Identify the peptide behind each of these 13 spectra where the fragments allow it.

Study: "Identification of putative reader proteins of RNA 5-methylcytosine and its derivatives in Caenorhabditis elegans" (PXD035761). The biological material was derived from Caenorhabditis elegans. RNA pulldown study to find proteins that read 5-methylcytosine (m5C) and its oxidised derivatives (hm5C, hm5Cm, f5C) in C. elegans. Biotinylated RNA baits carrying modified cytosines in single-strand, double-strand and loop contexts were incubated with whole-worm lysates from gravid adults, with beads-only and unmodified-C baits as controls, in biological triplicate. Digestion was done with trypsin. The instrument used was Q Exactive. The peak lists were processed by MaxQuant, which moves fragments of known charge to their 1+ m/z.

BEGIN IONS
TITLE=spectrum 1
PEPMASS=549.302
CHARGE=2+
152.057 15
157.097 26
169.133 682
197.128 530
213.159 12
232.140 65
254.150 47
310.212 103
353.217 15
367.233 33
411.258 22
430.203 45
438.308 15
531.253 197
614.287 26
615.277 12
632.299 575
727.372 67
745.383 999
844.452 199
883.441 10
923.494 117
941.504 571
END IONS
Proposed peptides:
- GVPVLTTTD[Dehydrated]GR | moderate
- GVPVLTTT[Dehydrated]DGR | very weak
These differ only in where the modification sits.
Peaks accounted for under the best match:
  232.140 y2 +GR
  430.203 y4 +TD[Dehydrated]
  531.253 y5 +T
  632.299 y6 +T
  745.383 y7 +L
  844.452 y8 +V
  941.504 y9 +P
  157.097 b2 +GV
  254.150 b3 +P
  353.217 b4 +V
  614.287 y6-18
  615.277 y6-17
  727.372 y7-18
  169.133 int(VP-28)
  197.128 int(VP)
  213.159 int(VL)
  310.212 int(PVL)
  411.258 int(PVLT)

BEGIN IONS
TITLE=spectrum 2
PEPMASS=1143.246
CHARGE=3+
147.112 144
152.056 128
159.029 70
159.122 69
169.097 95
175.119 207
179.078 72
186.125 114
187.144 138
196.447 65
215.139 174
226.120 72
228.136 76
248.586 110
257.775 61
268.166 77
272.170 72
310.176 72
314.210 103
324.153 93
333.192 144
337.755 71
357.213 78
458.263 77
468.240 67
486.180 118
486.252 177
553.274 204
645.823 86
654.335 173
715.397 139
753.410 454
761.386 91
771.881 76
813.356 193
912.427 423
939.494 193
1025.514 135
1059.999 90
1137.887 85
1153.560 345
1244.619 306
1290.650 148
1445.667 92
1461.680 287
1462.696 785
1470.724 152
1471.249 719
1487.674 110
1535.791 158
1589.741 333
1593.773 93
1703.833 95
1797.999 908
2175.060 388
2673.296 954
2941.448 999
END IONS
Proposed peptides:
- KLDEPAVWEALGETALLQGNHQIVEMSYQR as its M+2 isotope | moderate
- KLDEPAVWEALGETALLQGN[Deamidated]HQIVEMSYQR as its M+1 isotope | very weak
Either deamidation, or the instrument picked a heavier isotope.
Peaks accounted for under the best match:
  175.119 y1 +R
  553.274 y4 +SYQ
  813.356 y6 +EM
  912.427 y7 +V
  1025.514 y8 +I
  1153.560 y9 +Q
  1290.650 y10 +H
  645.823 y10^2+
  1461.680 y12 +GN
  1589.741 y13 +Q
  2673.296 y23
  1470.724 y26^2+ +PAV
  357.213 b3 +KLD
  486.252 b4 +E
  654.335 b6 +PA
  753.410 b7 +V
  939.494 b8 +W
  468.240 b4-18
  761.386 b14-18^2+
  1593.773 b15-17
  458.263 a4
  169.097 int(PA)
  268.166 int(PAV)
  1462.696 y12 13C

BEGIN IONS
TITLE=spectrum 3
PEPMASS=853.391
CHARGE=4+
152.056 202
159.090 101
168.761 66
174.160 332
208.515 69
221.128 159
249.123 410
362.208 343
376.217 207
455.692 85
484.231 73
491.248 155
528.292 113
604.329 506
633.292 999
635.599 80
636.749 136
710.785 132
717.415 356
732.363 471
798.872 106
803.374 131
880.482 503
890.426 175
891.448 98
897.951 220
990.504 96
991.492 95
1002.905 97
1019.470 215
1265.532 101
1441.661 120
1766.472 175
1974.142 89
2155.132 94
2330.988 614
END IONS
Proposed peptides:
- NRSGIC[Carbamidomethyl]DENENMVTMHDVLDAQYLLDTQK as its M+1 isotope | strong
Peaks accounted for:
  376.217 y3 +TQK
  491.248 y4 +D
  604.329 y5 +L
  717.415 y6 +L
  880.482 y7 +Y
  528.292 b5
  710.785 b12^2+
  2330.988 b20
  1265.532 b22^2+ +AQ
  636.749 b11-17^2+

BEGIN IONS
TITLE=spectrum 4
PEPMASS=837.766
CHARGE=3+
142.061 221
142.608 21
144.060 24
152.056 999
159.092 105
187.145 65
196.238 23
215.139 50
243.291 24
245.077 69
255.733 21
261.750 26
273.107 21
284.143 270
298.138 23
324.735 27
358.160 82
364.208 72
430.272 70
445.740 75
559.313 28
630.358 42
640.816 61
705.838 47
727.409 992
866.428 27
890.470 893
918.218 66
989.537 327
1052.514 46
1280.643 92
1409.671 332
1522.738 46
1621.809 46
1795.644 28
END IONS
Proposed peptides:
- TLTAVH[Carbamidomethyl]DAWLDELVYPAEVVGR | weak
- TLTAVHD[Carbamidomethyl]AWLDELVYPAEVVGR | very weak
These differ only in where the modification sits.
Peaks accounted for under the best match:
  430.272 y4
  559.313 y5 +E
  630.358 y6 +A
  727.409 y7 +P
  364.208 y7^2+
  890.470 y8 +Y
  445.740 y8^2+
  989.537 y9 +V
  215.139 b2 +TL
  866.428 b8
  1052.514 b9 +W
  1280.643 b11 +LD
  640.816 b11^2+
  1409.671 b12 +E
  1522.738 b13 +L
  1621.809 b14 +V
  187.145 a2
  245.077 int(DE)
  298.138 int(PAE)
  358.160 int(LDE)
  159.092 immonium W

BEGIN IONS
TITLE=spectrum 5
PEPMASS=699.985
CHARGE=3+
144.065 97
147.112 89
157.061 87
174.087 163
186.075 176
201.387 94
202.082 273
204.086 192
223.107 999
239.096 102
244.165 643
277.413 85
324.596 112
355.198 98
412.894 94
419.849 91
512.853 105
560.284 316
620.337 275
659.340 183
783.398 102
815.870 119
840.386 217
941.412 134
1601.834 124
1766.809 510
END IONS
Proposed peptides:
- NSESDDDTTEQRFSIQPK as its M+1 isotope | strong
Peaks accounted for:
  147.112 y1 +K
  244.165 y2 +P
  840.386 y14^2+
  1766.809 y15 +S
  202.082 b2 +NS
  355.198 y3-17
  659.340 y11-17^2+
  174.087 a2

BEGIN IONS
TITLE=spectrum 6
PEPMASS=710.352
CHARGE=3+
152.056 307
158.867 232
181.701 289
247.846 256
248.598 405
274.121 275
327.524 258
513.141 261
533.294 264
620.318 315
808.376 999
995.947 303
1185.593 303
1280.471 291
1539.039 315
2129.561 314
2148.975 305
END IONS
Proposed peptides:
- IC[Carbamidomethyl]PFIQPSTLYGMMSQVR as its M+1 isotope | weak
Peaks accounted for:
  620.318 y5
  808.376 y7 +GM
  1185.593 y10 +TLY
  274.121 b2 +IC[Carbamidomethyl]

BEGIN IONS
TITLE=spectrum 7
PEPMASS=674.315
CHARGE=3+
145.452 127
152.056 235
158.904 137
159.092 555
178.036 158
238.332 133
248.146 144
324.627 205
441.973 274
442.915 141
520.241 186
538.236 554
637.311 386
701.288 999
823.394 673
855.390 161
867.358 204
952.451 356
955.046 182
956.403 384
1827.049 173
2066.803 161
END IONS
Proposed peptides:
- [Formyl]-DLSHGYPSAIEWVEFDK | very weak
- DLS[Formyl]HGYPSAIEWVEFDK | very weak
These differ only in where the modification sits.
Peaks accounted for under the best match:
  637.311 y5
  823.394 y6 +W
  952.451 y7 +E
  538.236 b5
  701.288 b6 +Y
  956.403 b9 +PSA
  520.241 y4-18
  867.358 b8-18
  159.092 immonium W

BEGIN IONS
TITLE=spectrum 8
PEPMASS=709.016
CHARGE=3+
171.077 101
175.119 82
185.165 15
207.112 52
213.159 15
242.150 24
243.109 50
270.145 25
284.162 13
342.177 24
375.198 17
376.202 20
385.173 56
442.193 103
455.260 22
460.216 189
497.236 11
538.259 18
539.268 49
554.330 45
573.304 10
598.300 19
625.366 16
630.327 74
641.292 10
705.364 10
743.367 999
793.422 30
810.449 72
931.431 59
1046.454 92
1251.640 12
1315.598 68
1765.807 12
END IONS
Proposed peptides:
- IVNQVAGQP[Oxidation]GVDGMP[Oxidation]GLP[Oxidation]GDR | moderate
Peaks accounted for:
  175.119 y1 +R
  460.216 y4 +P[Oxidation]GD
  573.304 y5 +L
  630.327 y6 +G
  743.367 y7 +P[Oxidation]
  931.431 y9 +GM
  1046.454 y10 +D
  1315.598 y13 +P[Oxidation]GV
  213.159 b2 +IV
  455.260 b4 +NQ
  554.330 b5 +V
  625.366 b6 +A
  810.449 b8 +GQ
  1251.640 b13
  793.422 b8-17
  185.165 a2
  171.077 int(P[Oxidation]G)
  243.109 int(NQ)
  270.145 int(P[Oxidation]GV)
  284.162 int(P[Oxidation]GL)
  342.177 int(VNQ)
  385.173 int(P[Oxidation]GVD)
  442.193 int(P[Oxidation]GVDG)

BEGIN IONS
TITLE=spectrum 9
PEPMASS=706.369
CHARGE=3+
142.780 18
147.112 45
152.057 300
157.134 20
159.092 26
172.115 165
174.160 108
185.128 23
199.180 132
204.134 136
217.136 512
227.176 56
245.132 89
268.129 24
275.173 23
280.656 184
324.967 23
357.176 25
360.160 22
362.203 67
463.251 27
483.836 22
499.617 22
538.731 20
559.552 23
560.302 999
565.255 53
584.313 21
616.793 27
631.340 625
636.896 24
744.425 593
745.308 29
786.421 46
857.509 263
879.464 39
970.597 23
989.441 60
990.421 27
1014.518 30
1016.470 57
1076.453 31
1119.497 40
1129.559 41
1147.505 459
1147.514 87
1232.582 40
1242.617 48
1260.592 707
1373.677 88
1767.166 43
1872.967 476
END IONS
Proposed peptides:
- MLDSVDRGN[Deamidated]SALIIAPTSAGK | strong
Peaks accounted for:
  147.112 y1 +K
  204.134 y2 +G
  275.173 y3 +A
  362.203 y4 +S
  463.251 y5 +T
  560.302 y6 +P
  280.656 y6^2+
  631.340 y7 +A
  744.425 y8 +I
  857.509 y9 +I
  970.597 y10 +L
  786.421 y16^2+
  879.464 y18^2+ +SV
  1872.967 y19 +D
  245.132 b2 +ML
  360.160 b3 +D
  989.441 b9
  1076.453 b10 +S
  538.731 b10^2+
  1147.505 b11 +A
  1260.592 b12 +L
  1373.677 b13 +I
  565.255 b11-18^2+
  217.136 a2
  157.134 int(AL-28)
  185.128 int(AL)
  199.180 int(LI-28)
  227.176 int(LI)
  357.176 int(APTS)

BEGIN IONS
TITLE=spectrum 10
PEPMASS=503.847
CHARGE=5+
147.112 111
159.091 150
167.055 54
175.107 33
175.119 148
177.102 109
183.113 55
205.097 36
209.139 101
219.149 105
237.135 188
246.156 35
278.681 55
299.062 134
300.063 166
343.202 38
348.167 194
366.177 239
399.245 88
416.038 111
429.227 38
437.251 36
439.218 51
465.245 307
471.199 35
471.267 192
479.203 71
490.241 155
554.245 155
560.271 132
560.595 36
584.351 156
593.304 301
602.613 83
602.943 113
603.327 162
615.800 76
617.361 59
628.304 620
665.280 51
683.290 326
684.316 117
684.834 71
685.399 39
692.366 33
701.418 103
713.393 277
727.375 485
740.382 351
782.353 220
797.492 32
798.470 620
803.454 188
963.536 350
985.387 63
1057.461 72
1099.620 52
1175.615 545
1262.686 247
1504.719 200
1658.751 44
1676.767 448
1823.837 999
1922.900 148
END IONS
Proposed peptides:
- HVEVQVFGDHH[Carbamidomethyl]GNYVHLWER | very weak
- HVEVQVFGDH[Carbamidomethyl]HGNYVHLWER | very weak
These differ only in where the modification sits.
Peaks accounted for under the best match:
  175.119 y1 +R
  490.241 y3 +WE
  603.327 y4 +L
  740.382 y5 +H
  1504.719 y11
  1823.837 y14 +FGD
  1922.900 y15 +V
  237.135 b2 +HV
  366.177 b3 +E
  465.245 b4 +V
  593.304 b5 +Q
  692.366 b6 +V
  1676.767 b14
  348.167 b3-18
  1658.751 b14-18
  209.139 a2
  437.251 a4
  159.091 immonium W

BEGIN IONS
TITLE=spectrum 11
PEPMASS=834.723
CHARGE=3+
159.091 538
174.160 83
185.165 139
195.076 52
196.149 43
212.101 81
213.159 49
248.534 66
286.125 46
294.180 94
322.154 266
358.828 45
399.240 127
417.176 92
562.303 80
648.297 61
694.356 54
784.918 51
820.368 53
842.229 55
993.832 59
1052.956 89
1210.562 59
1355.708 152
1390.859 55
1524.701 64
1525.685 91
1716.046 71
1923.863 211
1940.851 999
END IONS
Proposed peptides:
- IVWYPGFN[Deamidated]GEQSSLNDREDFK | moderate
- IVWYPGFNGEQ[Deamidated]SSLNDREDFK | very weak
These differ only in where the modification sits.
Peaks accounted for under the best match:
  294.180 y2 +FK
  694.356 y5 +RED
  1210.562 y10
  1524.701 y13 +GEQ
  820.368 y14^2+ +N[Deamidated]
  1940.851 y17 +PGF
  213.159 b2 +IV
  399.240 b3 +W
  562.303 b4 +Y
  1923.863 y17-17
  185.165 a2
  417.176 int(PGFN[Deamidated])
  159.091 immonium W

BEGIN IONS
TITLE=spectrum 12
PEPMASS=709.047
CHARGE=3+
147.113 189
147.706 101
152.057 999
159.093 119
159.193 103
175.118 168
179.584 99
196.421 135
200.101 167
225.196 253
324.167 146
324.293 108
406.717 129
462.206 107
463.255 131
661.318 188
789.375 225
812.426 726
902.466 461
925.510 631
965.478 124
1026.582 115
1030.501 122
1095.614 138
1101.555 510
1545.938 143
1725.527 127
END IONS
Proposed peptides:
- VIRGEQEIVAQLQN[Deamidated]EEIR | moderate
Peaks accounted for:
  175.118 y1 +R
  661.318 y5
  789.375 y6 +Q
  902.466 y7 +L
  1101.555 y9 +AQ
  812.426 b7
  406.717 b7^2+
  925.510 b8 +I
  463.255 b8^2+
  1095.614 b10 +VA
  200.101 int(AQ)

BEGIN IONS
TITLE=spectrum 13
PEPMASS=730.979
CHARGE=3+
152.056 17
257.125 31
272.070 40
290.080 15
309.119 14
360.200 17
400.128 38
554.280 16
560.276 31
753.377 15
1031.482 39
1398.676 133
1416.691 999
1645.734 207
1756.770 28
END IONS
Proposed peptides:
- EC[Carbamidomethyl]QQPSC[Carbamidomethyl]GGGVFMAQH[Carbamidomethyl]ANR | weak
Peaks accounted for:
  360.200 y3 +ANR
  554.280 y4 +H[Carbamidomethyl]
  753.377 y6 +AQ
  1031.482 y8 +FM
  1645.734 y15
  290.080 b2 +EC[Carbamidomethyl]
  1756.770 y16-17
  272.070 b2-18
  400.128 b3-18